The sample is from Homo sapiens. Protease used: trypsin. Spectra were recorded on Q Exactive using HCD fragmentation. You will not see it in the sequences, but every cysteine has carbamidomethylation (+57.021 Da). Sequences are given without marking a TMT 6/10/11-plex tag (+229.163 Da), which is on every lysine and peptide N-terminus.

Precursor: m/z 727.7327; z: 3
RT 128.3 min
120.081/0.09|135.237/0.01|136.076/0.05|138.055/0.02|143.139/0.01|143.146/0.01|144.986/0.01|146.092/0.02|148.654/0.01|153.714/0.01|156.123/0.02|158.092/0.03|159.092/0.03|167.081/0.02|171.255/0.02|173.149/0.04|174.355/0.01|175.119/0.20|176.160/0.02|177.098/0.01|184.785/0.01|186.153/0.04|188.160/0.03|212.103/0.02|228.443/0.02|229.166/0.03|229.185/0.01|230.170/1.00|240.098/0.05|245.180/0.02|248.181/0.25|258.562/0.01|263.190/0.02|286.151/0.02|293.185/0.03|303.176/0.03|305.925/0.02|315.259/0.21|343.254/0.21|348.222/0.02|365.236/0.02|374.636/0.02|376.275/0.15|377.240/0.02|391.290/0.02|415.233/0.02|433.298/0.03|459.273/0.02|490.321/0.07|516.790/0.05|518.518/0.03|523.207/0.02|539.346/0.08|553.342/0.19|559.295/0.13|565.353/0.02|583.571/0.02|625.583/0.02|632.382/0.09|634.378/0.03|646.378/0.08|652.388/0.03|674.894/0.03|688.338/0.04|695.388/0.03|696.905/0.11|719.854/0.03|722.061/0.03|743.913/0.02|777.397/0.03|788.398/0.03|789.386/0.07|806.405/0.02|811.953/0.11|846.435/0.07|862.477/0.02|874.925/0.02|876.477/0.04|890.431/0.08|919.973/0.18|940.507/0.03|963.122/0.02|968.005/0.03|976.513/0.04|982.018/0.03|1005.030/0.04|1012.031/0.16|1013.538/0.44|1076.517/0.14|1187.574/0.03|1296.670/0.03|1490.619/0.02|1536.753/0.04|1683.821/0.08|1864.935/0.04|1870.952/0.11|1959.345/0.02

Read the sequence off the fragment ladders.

A precursor at m/z 727.7327 with charge 3+ means a neutral mass of 2180.176 Da.

From the C-terminus, the y series, with water plus one proton (19.018) as its origin:
y1 175.119: +156.101 = R
y2 303.176: +128.057 = Q
y4 559.295: +256.119 = a gap consistent with Q + Q
y5 688.338: +129.043 = E
y6 789.386: +101.048 = T
y7 890.431: +101.045 = T
y8 1076.517: +186.086 = W
Remaining mass between the last y ion and MH+: 1104.67 = an open gap

b series | from N-terminus | start H+ (1.007):
b1 343.254: +342.247 = L/I with the terminal +229.16
b2 490.321: +147.067 = F
b4 634.378: +144.057 = possibly G + S (order not shown)

Between the cleavages of b 634.378 and y 1076.517, by the precursor mass: 471.30 = possibly K(+229.16) + N (order not shown)

What the steps support is LF<144.057><471.30>WTTE<256.119>QR; they leave the rest open. L = Leu or Ile.

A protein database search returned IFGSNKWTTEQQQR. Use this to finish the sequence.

- GS: calculated 144.053, observed 144.057
- NK[TMT6plex]: calculated 471.301, observed 471.30
- QQ: calculated 256.117, observed 256.119
The whole peptide comes to 2180.174 Da, against 2180.176 measured.

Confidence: 0.99
Ion assignments: 120.081 -> imm F | 158.092 -> y1-NH3 | 159.092 -> imm W | 175.119 -> y1 | 230.170 -> cleaved tag | 286.151 -> y2-NH3 | 303.176 -> y2 | 315.259 -> a1 | 343.254 -> b1 | 490.321 -> b2 | 553.342 -> b6^2+ | 559.295 -> y4 | 634.378 -> b4 | 646.378 -> b7^2+ | 688.338 -> y5 | 696.905 -> b8^2+ | 722.061 -> prec-NH3^3+ | 789.386 -> y6 | 811.953 -> b10^2+ | 846.435 -> y12^2+ | 890.431 -> y7 | 919.973 -> y13^2+ | 1076.517 -> y8